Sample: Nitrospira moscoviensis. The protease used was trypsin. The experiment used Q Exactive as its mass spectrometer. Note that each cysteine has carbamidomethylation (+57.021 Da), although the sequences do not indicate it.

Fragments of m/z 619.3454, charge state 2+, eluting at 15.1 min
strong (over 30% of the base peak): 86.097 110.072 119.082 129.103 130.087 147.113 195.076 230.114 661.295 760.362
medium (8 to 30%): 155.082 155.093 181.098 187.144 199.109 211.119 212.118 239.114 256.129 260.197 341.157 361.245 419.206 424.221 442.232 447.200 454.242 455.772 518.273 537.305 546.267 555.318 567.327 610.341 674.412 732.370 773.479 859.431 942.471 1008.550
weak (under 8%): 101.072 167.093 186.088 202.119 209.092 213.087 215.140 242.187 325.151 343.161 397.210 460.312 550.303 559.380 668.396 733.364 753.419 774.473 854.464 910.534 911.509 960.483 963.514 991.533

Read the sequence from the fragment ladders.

Given a precursor m/z of 619.3454 and a charge of 2+, the neutral mass equals 1236.676 Da.

y series, C-terminal residue first, counted from water plus a proton (19.018):
y1 147.113: +128.095 = K
y2 260.197: +113.084 = L/I
y3 361.245: +101.048 = T
y4 460.312: +99.067 = V
y5 559.380: +99.068 = V
y6 674.412: +115.032 = D
y7 773.479: +99.067 = V
y8 910.534: +137.055 = H
Gap from the last y ion to MH+: 327.15 = a gap, left open

Combined: [327.15]HVDVVTLK. These steps give only the mass of each gap. L stands for leucine or isoleucine, which have the same mass.

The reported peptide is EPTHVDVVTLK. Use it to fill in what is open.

The gap of 327.15 is EPT, calculated 327.143.
The whole peptide comes to 1236.671 Da, against 1236.676 measured.

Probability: 0.99
Assigned peaks:
86.097  imm L/I
110.072  imm H
129.103  y1-18
130.087  y1-17
147.113  y1
187.144  int TL-28
199.109  a2
209.092  b2-18
211.119  int TH-28
215.140  int TL
239.114  int TH
242.187  y2-18
260.197  y2
361.245  y3
447.200  b4-18
455.772  y8^2
460.312  y4
546.267  b5-18
559.380  y5
610.341  prec-18^2
661.295  b6-18
674.412  y6
760.362  b7-18
773.479  y7
859.431  b8-18
910.534  y8
960.483  b9-18